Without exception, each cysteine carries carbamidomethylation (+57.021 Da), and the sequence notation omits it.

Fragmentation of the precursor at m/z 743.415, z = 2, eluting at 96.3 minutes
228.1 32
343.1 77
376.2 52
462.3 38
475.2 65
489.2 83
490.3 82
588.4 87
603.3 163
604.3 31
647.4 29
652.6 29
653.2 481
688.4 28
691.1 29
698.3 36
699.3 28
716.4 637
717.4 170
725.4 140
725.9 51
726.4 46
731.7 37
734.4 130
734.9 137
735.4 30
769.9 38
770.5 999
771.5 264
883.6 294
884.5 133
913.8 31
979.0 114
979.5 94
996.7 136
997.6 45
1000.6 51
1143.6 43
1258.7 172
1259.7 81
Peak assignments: b2 (228.1) | b3 (343.1) | a4 (462.3) | b4 (490.3) | b5 (603.3) | b5 isotope (604.3) | a6 (688.4) | b6-18 (698.3) | b6 (716.4) | b6 isotope (717.4) | p-18^2 (734.4) | y8 (770.5) | y8 isotope (771.5) | y9 (883.6) | y9 isotope (884.5) | y10-17 (979.5) | y10 (996.7) | y10 isotope (997.6) | y11 (1143.6) | y12 (1258.7) | y12 isotope (1259.7)
Ranking:
- VQDFLIPVDAAVAK - fairly confident
Formula: C69H112N16O20
Theoretical neutral mass: 1484.8239 Da
Explained intensity: 70%
Cleavages seen: 5 of 13
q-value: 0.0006
Source protein: Uncharacterized protein (AB1Y20_003898, A0AB34J612)
Protein's organism: Prymnesium parvum
Residues the ladder does not order: V1-Q2, P7-K14

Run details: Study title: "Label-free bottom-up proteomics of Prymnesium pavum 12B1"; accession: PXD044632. The sample derives from Prymnesium parvum. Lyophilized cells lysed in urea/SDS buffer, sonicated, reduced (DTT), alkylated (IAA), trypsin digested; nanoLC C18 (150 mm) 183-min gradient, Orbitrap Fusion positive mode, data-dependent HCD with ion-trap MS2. Recorded for this sample: strain: 12B1; material: lyophilized cell pellet; extract: tryptic peptides (urea/SDS lysate). The enzyme used for digestion was trypsin. The instrument in this experiment was Orbitrap Fusion; ions were fragmented by CID. Expect fragment mass errors of up to 0.5 m/z.